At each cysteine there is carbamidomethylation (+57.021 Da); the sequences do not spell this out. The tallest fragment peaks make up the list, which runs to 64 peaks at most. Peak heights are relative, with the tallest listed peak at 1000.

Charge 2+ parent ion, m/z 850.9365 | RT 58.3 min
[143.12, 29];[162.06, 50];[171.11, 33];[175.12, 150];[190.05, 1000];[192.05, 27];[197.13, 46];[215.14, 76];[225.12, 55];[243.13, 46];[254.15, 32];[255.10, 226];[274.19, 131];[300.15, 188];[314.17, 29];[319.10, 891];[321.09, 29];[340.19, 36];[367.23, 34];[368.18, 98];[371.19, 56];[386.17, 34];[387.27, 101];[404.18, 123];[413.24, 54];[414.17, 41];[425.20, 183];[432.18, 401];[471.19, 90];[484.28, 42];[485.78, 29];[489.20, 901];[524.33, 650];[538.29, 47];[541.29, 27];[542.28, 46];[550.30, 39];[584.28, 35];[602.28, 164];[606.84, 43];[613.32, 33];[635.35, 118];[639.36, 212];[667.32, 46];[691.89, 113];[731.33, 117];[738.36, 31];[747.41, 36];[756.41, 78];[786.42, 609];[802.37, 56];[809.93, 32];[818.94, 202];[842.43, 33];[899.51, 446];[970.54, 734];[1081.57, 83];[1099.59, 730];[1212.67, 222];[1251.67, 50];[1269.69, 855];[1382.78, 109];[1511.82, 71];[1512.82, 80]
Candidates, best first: {"[Acetyl]-M[Oxidation]ELGLEAIFDHIVR": 0.99}
PTMs: acetylation on the N-terminus and oxidation on M1; Chemical formula: C76H121N19O23S; Calculated mass: 1699.8603 Da; Intensity explained: 97%; Protein: Arylamine N-acetyltransferase 2 (NAT2, P11245); Protein's organism: Homo sapiens; Measured neutral mass: 1699.858 Da; Order not fixed by the main ion series: none
Fragment annotation: 143.12 (int. LG-28), 162.06 (a1), 171.11 (int. LG), 175.12 (y1), 190.05 (b1), 215.14 (int. EL-28), 225.12 (int. EL-18), 243.13 (int. EL), 255.10 (b2-64), 274.19 (y2), 300.15 (int. ELG), 314.17 (int. LEA), 319.10 (b2), 368.18 (b3-64), 371.19 (int. GLEA), 387.27 (y3), 404.18 (a3), 413.24 (int. ELGL), 414.17 (b3-18), 425.20 (b4-64), 432.18 (b3), 471.19 (b4-18), 485.78 (y8^2+), 489.20 (b4), 524.33 (y4), 538.29 (b5-64), 541.29 (y9-18^2+), 550.30 (y9^2+), 584.28 (b5-18), 602.28 (b5), 606.84 (y10^2+), 635.35 (y11^2+), 639.36 (y5), 667.32 (b6-64), 691.89 (y12^2+), 731.33 (b6), 738.36 (b7-64), 747.41 (y13-18^2+), 756.41 (y13^2+), 786.42 (y6), 802.37 (b7), 818.94 (precursor-64^2+), 842.43 (precursor-17^2+), 899.51 (y7), 970.54 (y8), 1081.57 (y9-18), 1099.59 (y9), 1212.67 (y10), 1251.67 (y11-18), 1269.69 (y11), 1382.78 (y12), 1511.82 (y13), 1512.82 (y13 M+1)

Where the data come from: In terms of species, the sample is from Homo sapiens. How were the ions fragmented? By HCD.